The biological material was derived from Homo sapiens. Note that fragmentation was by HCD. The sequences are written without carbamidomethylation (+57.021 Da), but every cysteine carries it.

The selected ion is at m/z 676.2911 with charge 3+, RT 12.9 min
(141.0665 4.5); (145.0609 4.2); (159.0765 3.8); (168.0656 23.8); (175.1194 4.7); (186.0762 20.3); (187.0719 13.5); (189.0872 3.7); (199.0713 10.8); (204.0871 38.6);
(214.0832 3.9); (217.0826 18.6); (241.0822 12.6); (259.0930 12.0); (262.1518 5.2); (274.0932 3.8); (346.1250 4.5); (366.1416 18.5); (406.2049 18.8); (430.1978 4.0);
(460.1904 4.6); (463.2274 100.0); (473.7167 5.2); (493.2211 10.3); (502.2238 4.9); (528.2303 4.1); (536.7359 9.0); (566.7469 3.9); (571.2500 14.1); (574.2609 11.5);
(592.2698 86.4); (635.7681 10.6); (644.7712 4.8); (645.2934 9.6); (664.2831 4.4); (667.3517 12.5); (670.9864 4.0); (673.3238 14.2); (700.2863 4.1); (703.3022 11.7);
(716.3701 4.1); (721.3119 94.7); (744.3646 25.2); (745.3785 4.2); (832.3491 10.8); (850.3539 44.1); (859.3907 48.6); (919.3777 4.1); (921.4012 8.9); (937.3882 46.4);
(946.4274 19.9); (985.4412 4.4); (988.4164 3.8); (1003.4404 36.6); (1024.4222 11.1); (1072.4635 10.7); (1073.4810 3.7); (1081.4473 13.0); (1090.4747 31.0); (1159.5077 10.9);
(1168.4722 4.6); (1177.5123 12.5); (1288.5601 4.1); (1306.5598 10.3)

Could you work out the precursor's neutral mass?
The value is 2025.851 Da, the product of (m/z − 1.00728) and 3.

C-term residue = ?
Arginine, R.

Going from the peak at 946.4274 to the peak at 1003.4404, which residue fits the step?
Gap: 57.0130 | Match: glycine (G) | Residue mass: 57.0215

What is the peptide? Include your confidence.
ADGSRASVDSGSSEEQ[Deamidated]GGSSR
Confidence in the match: 0.99

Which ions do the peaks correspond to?
ion	m/z
y1	175.1194
y2	262.1518
y4	406.2049
y5	463.2274
y6	592.2698
y7	721.3119
y8	850.3539
y9	937.3882
y10	1024.4222
y11	1081.4473
y12	1168.4722
b2	187.0719
b7	645.2934
b8	744.3646
b9	859.3907
b9^2+	430.1978
b10	946.4274
b10^2+	473.7167
b11	1003.4404
b11^2+	502.2238
b12	1090.4747
b13	1177.5123
b14	1306.5598
y6-H2O	574.2609
y7-H2O	703.3022
y8-H2O	832.3491
y9-H2O	919.3777
y9-H2O^2+	460.1904
b11-H2O	985.4412
b11-H2O^2+	493.2211
b12-H2O	1072.4635
b12-H2O^2+	536.7359
b13-H2O	1159.5077
b14-H2O^2+	644.7712
a2	159.0765
a8	716.3701
int. GS	145.0609
int. SE-CO	189.0872
int. SE-H2O	199.0713
int. SE	217.0826
int. EE-H2O	241.0822
int. EE	259.0930
int. SEE	346.1250

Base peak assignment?
The peak at m/z 463.2274 belongs to y5, i.e. the last 5 residues (GGSSR), charge 1+.

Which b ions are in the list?
b2, b7, b8, b9, b10, b11, b12, b13 and b14.

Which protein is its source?
Polymeric immunoglobulin receptor (PIGR, P01833), residues 618 to 638.